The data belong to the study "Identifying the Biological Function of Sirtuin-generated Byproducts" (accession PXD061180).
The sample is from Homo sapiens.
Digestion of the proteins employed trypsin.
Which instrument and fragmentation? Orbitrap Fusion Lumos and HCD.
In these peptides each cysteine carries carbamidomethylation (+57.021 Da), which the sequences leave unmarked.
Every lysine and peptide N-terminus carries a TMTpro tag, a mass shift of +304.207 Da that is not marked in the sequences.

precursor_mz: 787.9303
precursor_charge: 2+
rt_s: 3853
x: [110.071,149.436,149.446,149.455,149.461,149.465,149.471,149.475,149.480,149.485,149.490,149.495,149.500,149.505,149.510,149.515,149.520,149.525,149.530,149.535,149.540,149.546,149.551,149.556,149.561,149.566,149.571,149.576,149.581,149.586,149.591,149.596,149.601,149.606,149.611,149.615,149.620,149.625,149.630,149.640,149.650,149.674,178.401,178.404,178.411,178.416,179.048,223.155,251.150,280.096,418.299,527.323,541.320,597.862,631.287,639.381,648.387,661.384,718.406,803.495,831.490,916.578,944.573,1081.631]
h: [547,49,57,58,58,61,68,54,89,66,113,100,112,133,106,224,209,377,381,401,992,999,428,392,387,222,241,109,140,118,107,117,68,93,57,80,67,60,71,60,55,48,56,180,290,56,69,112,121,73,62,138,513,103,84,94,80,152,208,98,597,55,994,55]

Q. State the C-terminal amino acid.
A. It is cysteine (C).

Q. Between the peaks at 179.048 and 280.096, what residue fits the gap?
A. The spacing of 101.048 matches threonine (T), whose residue mass is 101.048.

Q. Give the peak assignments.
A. 179.05 is y1 +C | 280.10 is y2 +T | 631.29 is y5 +HIT | 418.30 is b1 +L | 661.38 is b3 +QD | 718.41 is b4 +G | 831.49 is b5 +L | 944.57 is b6 +L | 1081.63 is b7 +H | 541.32 is b7(2+) | 597.86 is b8(2+) +I | 648.39 is b9(2+) +T | 639.38 is b9-H2O(2+) | 803.50 is a5 | 916.58 is a6 | 110.07 is imm. H

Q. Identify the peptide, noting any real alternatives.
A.
1. LQDGLLHITTC	0.99